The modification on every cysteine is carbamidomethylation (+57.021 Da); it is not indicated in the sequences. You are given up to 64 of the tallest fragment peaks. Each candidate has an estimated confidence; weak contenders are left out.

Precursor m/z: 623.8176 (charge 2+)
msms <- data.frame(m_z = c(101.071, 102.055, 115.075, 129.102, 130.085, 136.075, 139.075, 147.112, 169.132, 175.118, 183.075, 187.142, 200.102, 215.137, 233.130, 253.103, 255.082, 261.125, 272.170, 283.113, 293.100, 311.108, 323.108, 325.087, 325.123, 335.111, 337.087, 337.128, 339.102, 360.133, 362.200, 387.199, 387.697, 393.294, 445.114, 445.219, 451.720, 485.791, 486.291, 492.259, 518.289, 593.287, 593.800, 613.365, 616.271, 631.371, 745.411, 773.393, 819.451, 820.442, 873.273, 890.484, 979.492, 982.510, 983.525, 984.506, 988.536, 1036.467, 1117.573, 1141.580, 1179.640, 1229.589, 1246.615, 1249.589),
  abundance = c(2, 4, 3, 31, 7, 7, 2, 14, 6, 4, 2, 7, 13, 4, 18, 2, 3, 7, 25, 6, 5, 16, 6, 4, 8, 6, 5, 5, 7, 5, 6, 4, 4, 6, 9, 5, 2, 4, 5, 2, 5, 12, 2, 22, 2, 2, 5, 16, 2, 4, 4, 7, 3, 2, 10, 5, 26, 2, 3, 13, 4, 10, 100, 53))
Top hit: [Acetyl]-SDEKNLGVSQK
Conf.: very likely
Runners-up: none in contention
Modifications: acetylation on the N-terminus
Elemental formula: C51H87N15O21
Precursor error: +0.4 ppm
Explained intensity: 34%
Cleavages seen: 6 of 10
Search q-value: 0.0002
Peak identities: 147.112: y1 +K, 362.200: y3 +SQ, 518.289: y5 +GV, 631.371: y6 +L, 745.411: y7 +N, 1117.573: y10 +DEK, 129.102: y1-H2O, 130.085: y1-NH3, 613.365: y6-H2O, 102.055: a1, 1246.615: precursor, 101.071: immonium Q

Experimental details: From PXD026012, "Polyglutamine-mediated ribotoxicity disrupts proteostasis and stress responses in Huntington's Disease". The study covers Homo sapiens and Mus musculus. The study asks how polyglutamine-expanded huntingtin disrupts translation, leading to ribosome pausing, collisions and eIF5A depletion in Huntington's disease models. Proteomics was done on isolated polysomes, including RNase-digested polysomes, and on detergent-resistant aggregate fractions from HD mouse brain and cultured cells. The sample: method: HCD, Orbitrap MS/MS peak list (MaxQuant). Protein cleavage by trypsin. The software merged each recognised isotope cluster into one peak at charge 1.